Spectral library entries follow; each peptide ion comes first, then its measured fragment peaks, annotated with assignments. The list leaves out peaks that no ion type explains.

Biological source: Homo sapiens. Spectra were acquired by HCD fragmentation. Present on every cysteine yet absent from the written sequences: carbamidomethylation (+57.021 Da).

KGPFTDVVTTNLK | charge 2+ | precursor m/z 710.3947
(101.108 12%) a1
(120.081 25%) Imm-F
(127.087 11%) internal GP-CO
(129.102 100%) y1-H2O
(130.086 36%) y1-NH3
(147.113 73%) y1
(155.081 19%) internal GP
(186.124 12%) b2
(216.099 8%) internal TN
(245.131 54%) internal PF
(260.197 33%) y2
(302.152 10%) internal GPF
(357.214 11%) y3-NH3
(374.238 17%) y3
(461.207 8%) internal PFTD
(475.288 18%) y4
(513.283 8%) b5-H2O
(576.336 35%) y5
(608.836 14%) y11-H2O++
(617.839 31%) y11++
(637.347 13%) b12++
(646.321 21%) b6
(675.402 27%) y6
(701.391 24%) parent-H2O++
(701.889 43%) parent-NH3++
(745.387 22%) b7
(774.474 18%) y7
(844.454 37%) b8
(889.499 29%) y8
(927.502 9%) b9-H2O
(945.503 17%) b9
(990.546 40%) y9
(1028.539 10%) b10-H2O
(1046.563 14%) b10
(1137.614 18%) y10
(1143.582 9%) b11-NH3
(1160.598 35%) b11
(1234.663 11%) y11
(1273.691 17%) b12
(1274.675 15%) y12-NH3
(1291.687 46%) y12
Estimated probability: 99%

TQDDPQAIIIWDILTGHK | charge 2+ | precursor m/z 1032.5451
(226.119 34%) internal PQ
(230.114 36%) b2
(297.155 13%) internal PQA
(341.192 9%) y3
(345.140 12%) b3
(410.239 9%) internal PQAI
(442.238 10%) y4
(460.168 41%) b4
(555.321 28%) y5
(738.313 13%) b7-H2O
(756.316 34%) b7
(783.433 18%) y7
(802.966 12%) y14++
(869.402 13%) b8
(969.519 60%) y8
(1082.601 39%) y9
(1083.596 43%) y9 isotope
(1195.683 100%) y10
(1308.765 37%) y11
(1309.762 40%) y11 isotope
(1379.802 12%) y12
(1604.908 56%) y14
(1834.986 15%) y16
Estimated probability: 99%

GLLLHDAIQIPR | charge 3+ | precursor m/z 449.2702
(101.071 11%) Imm-Q
(110.071 32%) Imm-H
(143.118 100%) a2
(171.113 23%) b2
(175.119 18%) y1
(251.150 14%) internal LH
(253.093 15%) internal HD
(255.145 16%) y2-NH3
(272.172 47%) y2
(284.197 2%) b3
(324.130 4%) internal HDA
(364.234 9%) internal LLH
(366.177 3%) internal LHD
(385.256 26%) y3
(437.215 9%) internal LHDA
(466.260 2%) y8-H2O++
(475.263 45%) y8++
(479.263 4%) internal LLHD
(495.303 7%) y4-H2O
(496.289 14%) y4-NH3
(513.314 52%) y4
(531.807 12%) y9++
(588.344 12%) y10++
(626.397 11%) y5
(649.366 7%) b6
(692.407 10%) a7
(697.431 25%) y6
(720.403 24%) b7
(812.460 40%) y7
(833.482 3%) b8
(949.511 10%) y8
Estimated probability: 99%